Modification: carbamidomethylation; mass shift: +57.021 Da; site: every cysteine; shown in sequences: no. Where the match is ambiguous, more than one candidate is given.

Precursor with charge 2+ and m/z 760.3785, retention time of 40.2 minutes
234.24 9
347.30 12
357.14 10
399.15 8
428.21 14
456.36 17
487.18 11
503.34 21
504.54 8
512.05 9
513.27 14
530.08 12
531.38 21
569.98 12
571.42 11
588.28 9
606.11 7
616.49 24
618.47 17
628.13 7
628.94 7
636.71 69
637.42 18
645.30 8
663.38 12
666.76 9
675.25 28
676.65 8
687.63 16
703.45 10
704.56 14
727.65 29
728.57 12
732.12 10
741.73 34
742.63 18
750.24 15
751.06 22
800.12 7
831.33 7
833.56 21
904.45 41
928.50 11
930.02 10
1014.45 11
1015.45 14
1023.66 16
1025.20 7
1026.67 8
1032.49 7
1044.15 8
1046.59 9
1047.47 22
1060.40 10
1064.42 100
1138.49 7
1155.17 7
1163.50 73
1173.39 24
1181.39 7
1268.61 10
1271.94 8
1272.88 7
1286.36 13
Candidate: LGWVCAEDEILSK (prob. 99%)
PTMs: only the fixed ones | Theoretical neutral mass: 1518.7388 Da | Intensity explained: 39% | Backbone bonds with an ion: 8 of 12 | From protein: 2-aminoadipate transaminase (lysN_2, A0A136WIH9) | Residues: 244-256 | Neutral mass: 1518.742 Da | Order not fixed by the main ion series: L1-W3, D8-E9, S12-K13
Annotated peaks:
234.24	y2
347.30	y3
357.14	b3
428.21	a4
456.36	b4
571.42	y5-H2O
588.28	a5
616.49	b5
704.56	y6
833.56	y7
904.45	y8
1032.49	a9
1046.59	y9-H2O
1047.47	y9-NH3
1060.40	b9
1064.42	y9
1163.50	y10
1268.61	b11-H2O

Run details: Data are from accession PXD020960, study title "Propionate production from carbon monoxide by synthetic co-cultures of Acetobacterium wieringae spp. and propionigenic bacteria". Organisms in this study: Acetobacterium wieringae and Anaerotignum neopropionicum DSM 3847. The sample: strain: Acetobacterium wieringae strain JM + Anaerotignum neopropionicum DSM 3847; material: cell pellet; treatment: carbon monoxide with 20 mM acetate; medium: basal medium with 1 mM formate, 0.1 g/L yeast extract, 20 mM acetate, CO/N2/CO2 (50:30:20) headspace; time: day 15; extract: SDS lysate, in-gel trypsin digest; fraction: gel slice 1. Enzyme used for proteolysis: trypsin. MS/MS on LTQ Orbitrap, fragmentation by CID. MS2 resolution: low (0.5 m/z tolerance).